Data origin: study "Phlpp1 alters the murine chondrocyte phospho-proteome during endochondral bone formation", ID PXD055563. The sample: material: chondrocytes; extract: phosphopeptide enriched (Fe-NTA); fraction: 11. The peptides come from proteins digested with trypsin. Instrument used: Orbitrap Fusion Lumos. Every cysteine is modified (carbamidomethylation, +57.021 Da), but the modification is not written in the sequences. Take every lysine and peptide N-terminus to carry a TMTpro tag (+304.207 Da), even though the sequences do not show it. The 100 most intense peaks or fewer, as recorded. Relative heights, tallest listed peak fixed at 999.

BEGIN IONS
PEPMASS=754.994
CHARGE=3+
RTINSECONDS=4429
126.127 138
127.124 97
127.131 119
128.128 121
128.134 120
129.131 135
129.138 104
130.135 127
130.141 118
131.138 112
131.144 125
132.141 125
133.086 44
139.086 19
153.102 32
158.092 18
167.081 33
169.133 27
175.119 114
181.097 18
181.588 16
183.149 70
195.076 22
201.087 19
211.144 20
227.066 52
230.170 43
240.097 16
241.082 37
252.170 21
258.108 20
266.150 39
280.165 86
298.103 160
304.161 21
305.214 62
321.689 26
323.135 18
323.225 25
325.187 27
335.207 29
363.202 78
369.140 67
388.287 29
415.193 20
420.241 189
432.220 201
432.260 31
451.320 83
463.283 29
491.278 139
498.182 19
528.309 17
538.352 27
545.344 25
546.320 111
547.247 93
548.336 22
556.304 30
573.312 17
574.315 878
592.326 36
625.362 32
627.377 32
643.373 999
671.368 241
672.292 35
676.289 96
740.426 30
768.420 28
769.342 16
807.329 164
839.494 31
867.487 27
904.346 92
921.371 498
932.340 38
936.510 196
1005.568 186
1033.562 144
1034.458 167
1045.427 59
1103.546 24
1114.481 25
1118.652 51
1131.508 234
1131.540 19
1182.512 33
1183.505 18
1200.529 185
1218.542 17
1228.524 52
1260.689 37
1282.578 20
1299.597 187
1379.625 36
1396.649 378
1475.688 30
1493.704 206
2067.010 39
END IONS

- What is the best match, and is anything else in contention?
  DAT[Phospho]PPVS[Phospho]PINMEDQER
Conf.: confident

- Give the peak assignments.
  126.127 = reporter ion; 127.124 = reporter ion; 127.131 = reporter ion; 128.128 = reporter ion; 128.134 = reporter ion; 129.131 = reporter ion; 129.138 = reporter ion; 130.135 = reporter ion; 130.141 = reporter ion; 131.138 = reporter ion; 131.144 = reporter ion; 132.141 = reporter ion; 158.092 = y1-NH3; 175.119 = y1; 183.149 = internal PI-CO; 211.144 = internal PI; 240.097 = internal QE-H2O; 258.108 = internal QE; 304.161 = y2; 305.214 = cleaved tag; 325.187 = internal PIN; 415.193 = y3-NH3; 420.241 = b1; 432.220 = y3; 463.283 = a2; 491.278 = b2; 547.247 = y4; 574.315 = b3-H3PO4; 671.368 = b4-H3PO4; 672.292 = b3; 676.289 = y5; 768.420 = b5-H3PO4; 769.342 = b4; 807.329 = y6; 867.487 = b6-H3PO4; 904.346 = y7-NH3; 921.371 = y7; 1034.458 = y8; 1114.481 = y9-NH3; 1131.508 = y9; 1131.540 = b8-H3PO4; 1200.529 = y10-H3PO4; 1299.597 = y11-H3PO4; 1396.649 = y12-H3PO4; 1493.704 = y13-H3PO4